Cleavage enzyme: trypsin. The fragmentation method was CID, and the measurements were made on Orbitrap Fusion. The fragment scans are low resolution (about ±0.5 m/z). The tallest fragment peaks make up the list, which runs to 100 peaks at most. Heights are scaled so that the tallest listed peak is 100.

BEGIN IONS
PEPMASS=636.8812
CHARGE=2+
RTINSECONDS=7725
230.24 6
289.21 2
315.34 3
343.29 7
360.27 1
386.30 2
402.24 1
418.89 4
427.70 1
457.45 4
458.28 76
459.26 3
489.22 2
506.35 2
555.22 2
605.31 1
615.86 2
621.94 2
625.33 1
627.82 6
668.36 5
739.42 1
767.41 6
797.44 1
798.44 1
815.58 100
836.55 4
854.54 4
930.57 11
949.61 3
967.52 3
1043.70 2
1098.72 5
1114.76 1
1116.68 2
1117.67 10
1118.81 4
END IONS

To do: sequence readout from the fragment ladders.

Neutral mass 1271.748 Da (precursor m/z 636.8812, 2+).

b series | from N-terminus | start H+ (1.007):
b1 343.29: +342.28 = L/I with the terminal +229.16
b2 458.28: +114.99 = D
b4 668.36: +210.08 = perhaps L/I + P (order unknown)
b5 767.41: +99.05 = V
b6 854.54: +87.13 = S
b7 967.52: +112.98 = L/I
b8 1098.72: +131.20 = M
Final b -> MH+ less water: 156.02 = R

Result: [TMT6plex]-LD[210.08 Da]VSLMR, incomplete where a mass is shown. Leu and Ile weigh the same, so both are written L.

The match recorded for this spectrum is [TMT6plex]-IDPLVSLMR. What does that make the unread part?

- PL: calculated 210.137, observed 210.08
Whole peptide: calculated 1271.747 Da, measured 1271.748.

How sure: secure
Ions assigned: 315.34 is a1, 343.29 is b1, 458.28 is b2, 459.26 is b2 13C, 489.22 is y4-NH3, 627.82 is precursor-H2O++, 668.36 is b4, 767.41 is b5, 815.58 is y7, 836.55 is b6-H2O, 854.54 is b6, 930.57 is y8, 949.61 is b7-H2O, 967.52 is b7, 1098.72 is b8